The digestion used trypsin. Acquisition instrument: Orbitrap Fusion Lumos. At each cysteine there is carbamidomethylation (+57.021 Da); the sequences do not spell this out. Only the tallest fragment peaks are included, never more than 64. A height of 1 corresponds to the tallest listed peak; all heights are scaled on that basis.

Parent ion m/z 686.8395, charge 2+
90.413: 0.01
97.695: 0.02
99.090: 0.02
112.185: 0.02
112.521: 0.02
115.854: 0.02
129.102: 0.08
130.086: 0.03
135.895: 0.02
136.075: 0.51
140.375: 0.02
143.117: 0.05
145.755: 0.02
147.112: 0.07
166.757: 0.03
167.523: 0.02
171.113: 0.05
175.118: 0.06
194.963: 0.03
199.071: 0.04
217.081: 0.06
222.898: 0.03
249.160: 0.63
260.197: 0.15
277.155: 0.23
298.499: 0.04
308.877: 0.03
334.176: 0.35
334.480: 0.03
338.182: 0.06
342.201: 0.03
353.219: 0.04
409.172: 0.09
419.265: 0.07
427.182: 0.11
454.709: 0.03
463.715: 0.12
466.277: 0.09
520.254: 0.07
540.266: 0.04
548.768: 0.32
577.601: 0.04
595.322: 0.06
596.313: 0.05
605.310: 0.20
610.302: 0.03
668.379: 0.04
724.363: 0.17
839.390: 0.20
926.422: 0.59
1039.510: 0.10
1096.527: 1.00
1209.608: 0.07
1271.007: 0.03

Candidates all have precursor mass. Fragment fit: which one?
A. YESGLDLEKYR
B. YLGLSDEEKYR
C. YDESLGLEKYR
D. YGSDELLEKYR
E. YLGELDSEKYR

The peptide is YLGLSDEEKYR (B).

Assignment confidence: high
Annotated peaks: y1 = 175.118; y2 = 338.182; y3 = 466.277; y4 = 595.322; y5 = 724.363; y6 = 839.390; y7 = 926.422; y7(2+) = 463.715; y8 = 1039.510; y8(2+) = 520.254; y9 = 1096.527; y9(2+) = 548.768; y10 = 1209.608; y10(2+) = 605.310; b2 = 277.155; b3 = 334.176; y7-H2O(2+) = 454.709; a2 = 249.160; int. LG-CO = 143.117; int. LG = 171.113; Y immonium = 136.075